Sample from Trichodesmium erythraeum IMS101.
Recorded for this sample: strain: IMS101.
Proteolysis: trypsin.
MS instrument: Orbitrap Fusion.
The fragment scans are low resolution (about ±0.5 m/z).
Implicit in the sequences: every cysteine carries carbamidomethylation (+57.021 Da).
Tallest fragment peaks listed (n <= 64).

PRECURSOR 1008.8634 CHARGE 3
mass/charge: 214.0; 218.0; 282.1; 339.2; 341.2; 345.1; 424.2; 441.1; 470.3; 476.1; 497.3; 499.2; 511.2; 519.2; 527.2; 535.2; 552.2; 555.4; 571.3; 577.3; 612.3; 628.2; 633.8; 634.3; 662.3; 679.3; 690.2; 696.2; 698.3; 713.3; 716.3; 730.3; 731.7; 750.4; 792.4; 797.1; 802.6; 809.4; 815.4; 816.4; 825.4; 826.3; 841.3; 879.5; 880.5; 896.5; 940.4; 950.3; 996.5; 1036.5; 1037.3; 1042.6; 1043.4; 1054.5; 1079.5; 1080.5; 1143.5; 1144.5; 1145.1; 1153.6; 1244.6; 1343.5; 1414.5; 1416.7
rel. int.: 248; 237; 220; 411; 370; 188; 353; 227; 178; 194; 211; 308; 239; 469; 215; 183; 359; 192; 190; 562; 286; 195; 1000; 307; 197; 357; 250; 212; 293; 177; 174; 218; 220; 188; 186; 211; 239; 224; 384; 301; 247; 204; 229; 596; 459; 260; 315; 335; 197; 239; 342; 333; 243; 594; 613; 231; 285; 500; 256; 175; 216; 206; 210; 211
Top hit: VNPLQCLASAVISGSLATVTYSLM[Oxidation]QSVAK [firm, 99%]
Chemical formula: C131H222N34O43S2
Share of listed intensity explained: 28%
Bond coverage: 13 of 28
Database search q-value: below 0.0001
Source protein: DUF3082 domain-containing protein (Tery_2344, Q112L0)
Protein's organism: Trichodesmium erythraeum
Residues whose order the peaks leave open: V1-N2, P3-L4, C6-L7, S9-A10, I12-A17, T18-V19, M24-K29
Ion assignments: 214.0 = b2 | 424.2 = b4 | 535.2 = b5-NH3 | 552.2 = b5 | 662.3 = y6-NH3 | 679.3 = y6 | 792.4 = y7 | 797.1 = b16-H2O++ | 825.4 = b7 | 841.3 = b17++ | 879.5 = y8 | 896.5 = b8 | 1036.5 = b10-H2O | 1042.6 = y9 | 1043.4 = y9 iso1 | 1054.5 = b10 | 1143.5 = y10 | 1153.6 = b11